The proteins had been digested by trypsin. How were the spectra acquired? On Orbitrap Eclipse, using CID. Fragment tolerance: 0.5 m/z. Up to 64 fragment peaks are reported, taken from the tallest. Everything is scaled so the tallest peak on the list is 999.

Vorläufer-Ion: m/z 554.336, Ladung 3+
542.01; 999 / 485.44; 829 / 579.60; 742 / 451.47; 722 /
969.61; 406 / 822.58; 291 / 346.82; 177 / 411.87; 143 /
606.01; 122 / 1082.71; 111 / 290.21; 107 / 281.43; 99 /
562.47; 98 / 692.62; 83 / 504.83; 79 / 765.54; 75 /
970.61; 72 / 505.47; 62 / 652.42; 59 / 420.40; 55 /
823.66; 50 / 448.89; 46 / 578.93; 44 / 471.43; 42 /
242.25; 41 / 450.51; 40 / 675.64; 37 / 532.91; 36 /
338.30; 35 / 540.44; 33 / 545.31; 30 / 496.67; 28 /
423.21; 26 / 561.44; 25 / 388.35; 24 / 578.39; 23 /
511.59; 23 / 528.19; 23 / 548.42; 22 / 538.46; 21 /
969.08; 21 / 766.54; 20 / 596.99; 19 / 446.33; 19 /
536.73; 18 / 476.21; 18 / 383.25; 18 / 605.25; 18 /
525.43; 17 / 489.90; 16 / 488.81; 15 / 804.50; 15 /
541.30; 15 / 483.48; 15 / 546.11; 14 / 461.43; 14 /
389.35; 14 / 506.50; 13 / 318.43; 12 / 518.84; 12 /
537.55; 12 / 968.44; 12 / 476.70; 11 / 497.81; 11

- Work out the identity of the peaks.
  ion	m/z
y2-H2O(2+)	281.43
y2(2+)	290.21
y3(2+)	346.82
b5(2+)	411.87
y4(2+)	420.40
y5(2+)	448.89
y1	451.47
b6(2+)	485.44
b7-H2O(2+)	532.91
b7(2+)	542.01
precursor-H2O(3+)	548.42
y2-NH3	562.47
y2	579.60
b8(2+)	606.01
b3	652.42
y3	692.62
b4	765.54
b4 M+1	766.54
b5	822.58
b5 M+1	823.66
b6	969.61
b6 M+1	970.61
b7	1082.71

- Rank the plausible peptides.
  [TMTpro]-AFELGFLQK[TMTpro]
Chance of being right: 0.99